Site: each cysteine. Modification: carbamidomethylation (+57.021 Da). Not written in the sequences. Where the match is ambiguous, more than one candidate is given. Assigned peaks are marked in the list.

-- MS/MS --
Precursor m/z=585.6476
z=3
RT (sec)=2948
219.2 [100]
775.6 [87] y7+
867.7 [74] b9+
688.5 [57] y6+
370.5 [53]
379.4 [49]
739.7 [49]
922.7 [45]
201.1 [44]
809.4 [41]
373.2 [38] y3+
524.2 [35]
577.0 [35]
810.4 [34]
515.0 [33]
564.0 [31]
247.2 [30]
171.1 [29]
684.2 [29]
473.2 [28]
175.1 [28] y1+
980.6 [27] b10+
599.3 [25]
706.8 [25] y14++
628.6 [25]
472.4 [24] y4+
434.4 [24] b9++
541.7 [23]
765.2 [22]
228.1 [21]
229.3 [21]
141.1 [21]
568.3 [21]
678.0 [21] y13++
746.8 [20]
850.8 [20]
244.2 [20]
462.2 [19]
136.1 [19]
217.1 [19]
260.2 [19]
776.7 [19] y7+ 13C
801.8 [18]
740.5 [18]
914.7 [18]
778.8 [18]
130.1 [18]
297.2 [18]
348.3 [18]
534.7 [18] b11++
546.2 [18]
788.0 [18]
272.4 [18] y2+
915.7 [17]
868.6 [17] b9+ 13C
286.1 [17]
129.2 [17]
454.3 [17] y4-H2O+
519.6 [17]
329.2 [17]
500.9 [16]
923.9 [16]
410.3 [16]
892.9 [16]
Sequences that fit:
- VEDGPKGLAISTDVTPR (confidence 99%)
Modifications: none; Theoretical neutral mass: 1753.9210 Da; Backbone bonds with an ion: 9 of 16; Measured neutral mass: 1753.921 Da; Order not fixed by the main ion series: V1-D3, P5-A9, T12-D13

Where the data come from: Sample organism: Methylorubrum extorquens PA1. Experimental condition: strain: PA1; material: bacterial cells. Protein digestion was performed with trypsin. Precursors were fragmented using HCD; instrument: Orbitrap Fusion. MS2 resolution: low (0.5 m/z tolerance).